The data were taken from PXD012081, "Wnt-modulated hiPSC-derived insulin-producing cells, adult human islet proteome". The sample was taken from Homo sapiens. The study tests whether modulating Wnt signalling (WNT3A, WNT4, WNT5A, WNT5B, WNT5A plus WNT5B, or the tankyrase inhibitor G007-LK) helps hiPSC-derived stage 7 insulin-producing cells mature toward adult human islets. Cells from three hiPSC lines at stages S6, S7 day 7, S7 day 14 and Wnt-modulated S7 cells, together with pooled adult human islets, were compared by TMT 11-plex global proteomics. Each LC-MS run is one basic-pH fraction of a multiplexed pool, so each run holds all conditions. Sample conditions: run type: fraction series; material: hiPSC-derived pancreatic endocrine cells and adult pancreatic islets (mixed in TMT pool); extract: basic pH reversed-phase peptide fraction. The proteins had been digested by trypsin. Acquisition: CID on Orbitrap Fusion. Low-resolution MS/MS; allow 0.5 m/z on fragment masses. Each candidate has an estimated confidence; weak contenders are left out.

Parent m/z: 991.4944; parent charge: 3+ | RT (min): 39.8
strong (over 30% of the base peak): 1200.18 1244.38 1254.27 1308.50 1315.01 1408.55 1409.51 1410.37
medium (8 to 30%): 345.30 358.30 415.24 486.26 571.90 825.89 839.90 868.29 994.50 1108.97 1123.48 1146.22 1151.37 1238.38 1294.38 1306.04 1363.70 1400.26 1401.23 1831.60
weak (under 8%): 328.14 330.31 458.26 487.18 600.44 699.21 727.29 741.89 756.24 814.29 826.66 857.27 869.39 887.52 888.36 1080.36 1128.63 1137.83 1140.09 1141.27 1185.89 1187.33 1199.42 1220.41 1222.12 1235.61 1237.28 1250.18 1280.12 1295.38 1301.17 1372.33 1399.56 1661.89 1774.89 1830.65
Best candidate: [TMT6plex]-QGAP[Oxidation]GASGDRGP[Oxidation]P[Oxidation]GPVGPP[Oxidation]GLTGPAGEP[Oxidation]GR - 60%; alternatively [TMT6plex]-QGAP[Oxidation]GASGDRGPP[Oxidation]GP[Oxidation]VGPP[Oxidation]GLTGPAGEP[Oxidation]GR - 10%
Same sequence; the site is what is uncertain.
Assignments, taking the likeliest candidate: 328.14 y3-NH3, 330.31 a1, 345.30 y3, 358.30 b1, 415.24 b2, 458.26 a3, 486.26 b3, 487.18 b3 isotope, 571.90 b10^2+, 600.44 b11^2+, 699.21 y7, 727.29 b6, 741.89 b14^2+, 756.24 y8, 814.29 b7, 839.90 b16^2+, 857.27 y9, 868.29 b17^2+, 887.52 y19^2+, 994.50 y21^2+, 1080.36 y23^2+, 1108.97 b22^2+, 1123.48 y24^2+ or y12-NH3, 1128.63 b23-H2O^2+, 1137.83 b23^2+, 1199.42 b11, 1244.38 y27^2+, 1250.18 b26^2+, 1294.38 y14 or b12-H2O, 1306.04 b27-H2O^2+ or b27-NH3^2+, 1308.50 y29^2+, 1315.01 b27^2+, 1399.56 b29^2+, 1408.55 b13-NH3, 1661.89 b16-NH3